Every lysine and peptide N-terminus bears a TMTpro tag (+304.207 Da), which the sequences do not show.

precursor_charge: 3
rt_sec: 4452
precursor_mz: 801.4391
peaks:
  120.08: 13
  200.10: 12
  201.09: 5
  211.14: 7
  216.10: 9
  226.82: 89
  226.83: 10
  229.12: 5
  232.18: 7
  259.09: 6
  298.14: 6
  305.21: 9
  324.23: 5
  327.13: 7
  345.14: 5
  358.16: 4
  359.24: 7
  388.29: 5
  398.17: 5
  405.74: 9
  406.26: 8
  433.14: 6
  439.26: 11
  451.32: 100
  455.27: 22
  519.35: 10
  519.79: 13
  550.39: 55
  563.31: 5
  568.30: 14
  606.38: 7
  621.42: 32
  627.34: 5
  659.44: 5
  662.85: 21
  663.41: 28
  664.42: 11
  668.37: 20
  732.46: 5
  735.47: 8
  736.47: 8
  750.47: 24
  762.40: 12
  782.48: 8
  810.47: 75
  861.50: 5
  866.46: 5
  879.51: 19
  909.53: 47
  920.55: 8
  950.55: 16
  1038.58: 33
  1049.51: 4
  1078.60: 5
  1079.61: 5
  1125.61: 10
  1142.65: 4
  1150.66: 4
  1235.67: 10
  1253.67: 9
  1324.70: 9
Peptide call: TLSGFVESQAQAEEAVK, 99%
PTMs: only the fixed ones; Formula: C93[13C]14H174N22[15N]4O35; Calculated monoisotopic mass: 2401.2986 Da; Share of listed intensity explained: 63%; Cleavages seen: 16 of 16; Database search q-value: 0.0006; Measured neutral mass: 2401.295 Da
Peak identities: 451.32 (y1), 810.47 (b5), 550.39 (y2), 909.53 (b6), 1038.58 (b7), 621.42 (y3), 663.41 (b4), 750.47 (y4), 879.51 (y5), 950.55 (y6), 120.08 (F immonium), 200.10 (int. QA), 1235.67 (b9-18), 519.35 (b2), 1125.61 (b8), 216.10 (int. SQ), 1253.67 (b9), 1324.70 (b10), 305.21 (whole tag), 782.48 (a5), 406.26 (b1), 606.38 (b3), 327.13 (int. ESQ-18), 259.09 (int. EE), 1079.61 (y7 isotope), 201.09 (int. AE), 229.12 (int. VE), 345.14 (int. ESQ), 732.46 (y4-18), 1078.60 (y7), 861.50 (y5-18)

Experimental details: The digest was prepared with trypsin. The mass spectrometer was Orbitrap Fusion Lumos.